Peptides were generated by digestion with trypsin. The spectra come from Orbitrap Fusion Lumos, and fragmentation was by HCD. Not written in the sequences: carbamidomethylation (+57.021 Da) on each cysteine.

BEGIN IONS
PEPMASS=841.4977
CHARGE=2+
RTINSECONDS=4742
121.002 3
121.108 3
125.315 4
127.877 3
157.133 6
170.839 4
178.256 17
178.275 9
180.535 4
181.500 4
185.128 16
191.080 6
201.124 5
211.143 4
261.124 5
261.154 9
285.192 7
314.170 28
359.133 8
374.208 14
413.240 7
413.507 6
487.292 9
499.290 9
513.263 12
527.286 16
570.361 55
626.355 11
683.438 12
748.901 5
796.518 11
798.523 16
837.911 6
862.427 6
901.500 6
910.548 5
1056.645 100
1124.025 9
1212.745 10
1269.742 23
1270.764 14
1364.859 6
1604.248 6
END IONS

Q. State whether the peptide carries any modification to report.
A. The answer is no.

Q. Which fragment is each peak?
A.
261.154	y2 +NK
570.361	y5 +PLV
683.438	y6 +L
796.518	y7 +L
1056.645	y9 +PY
1212.745	y11 +GV
1269.742	y12 +G
185.128	b2 +IA
314.170	b3 +E
413.240	b4 +V
527.286	b6 +GG
626.355	b7 +V
157.133	a2
499.290	a6
211.143	internal LP
261.124	internal PY
374.208	internal PYL
487.292	internal PYLL

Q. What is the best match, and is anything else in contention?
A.
1. IAEVGGVPYLLPLVNK [very strong]

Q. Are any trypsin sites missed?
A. None were missed.

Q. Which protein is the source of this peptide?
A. Ester hydrolase C11orf54 homolog (Q91V76), residues 59 to 74; it is shared, with other genes numbering 1.

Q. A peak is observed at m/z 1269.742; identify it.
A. The ion y12 gives the peak at m/z 1269.742; it corresponds to the last 12 residues (GGVPYLLPLVNK), charge 1+.

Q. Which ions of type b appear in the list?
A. b2, b3, b4, b6 and b7.